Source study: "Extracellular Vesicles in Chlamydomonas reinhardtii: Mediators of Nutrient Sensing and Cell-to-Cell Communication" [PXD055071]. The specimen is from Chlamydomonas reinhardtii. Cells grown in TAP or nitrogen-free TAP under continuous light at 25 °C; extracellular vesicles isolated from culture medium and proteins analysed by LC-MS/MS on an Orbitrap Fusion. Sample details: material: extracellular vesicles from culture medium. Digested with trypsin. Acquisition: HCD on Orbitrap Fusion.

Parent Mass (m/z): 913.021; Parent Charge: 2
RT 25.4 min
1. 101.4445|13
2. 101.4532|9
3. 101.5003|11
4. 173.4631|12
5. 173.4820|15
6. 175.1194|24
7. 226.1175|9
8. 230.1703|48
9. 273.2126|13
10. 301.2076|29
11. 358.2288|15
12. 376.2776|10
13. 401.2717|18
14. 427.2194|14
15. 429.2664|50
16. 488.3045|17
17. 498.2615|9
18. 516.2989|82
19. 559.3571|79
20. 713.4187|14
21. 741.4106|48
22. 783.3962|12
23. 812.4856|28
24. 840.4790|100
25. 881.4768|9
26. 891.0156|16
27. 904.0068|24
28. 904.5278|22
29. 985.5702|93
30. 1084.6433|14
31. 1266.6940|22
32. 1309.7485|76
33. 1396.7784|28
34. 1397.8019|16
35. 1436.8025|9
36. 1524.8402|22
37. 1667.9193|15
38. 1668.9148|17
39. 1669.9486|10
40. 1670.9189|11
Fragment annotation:
| m/z | ion |
|---|---|
| 840.4790 | b7 |
| 985.5702 | y9 |
| 516.2989 | b4 |
| 559.3571 | y5 |
| 1309.7485 | y12 |
| 429.2664 | b3 |
| 741.4106 | b6 |
| 230.1703 | intact tag |
| 301.2076 | b1 |
| 812.4856 | a7 |
| 1396.7784 | y13 |
| 175.1194 | y1 |
| 1266.6940 | b11 |
| 1524.8402 | y15 |
| 401.2717 | a3 |
| 488.3045 | a4 |
| 358.2288 | b2 |
| 1084.6433 | y10 |
| 427.2194 | int(PLTD) |
| 713.4187 | a6 |
| 273.2126 | a1 |
| 226.1175 | int(PQ) |
| 1436.8025 | b13 |
Candidates:
1. [+229.1629]-AGASPQVPLTDAVLTR - 99%
Chemical formula: C77[13C]4H138N21[15N]O25
Theoretical neutral mass: 1824.0308 Da
Matched intensity: 79%
Backbone bonds with an ion: 9 of 15
Taxon: Chlamydomonas reinhardtii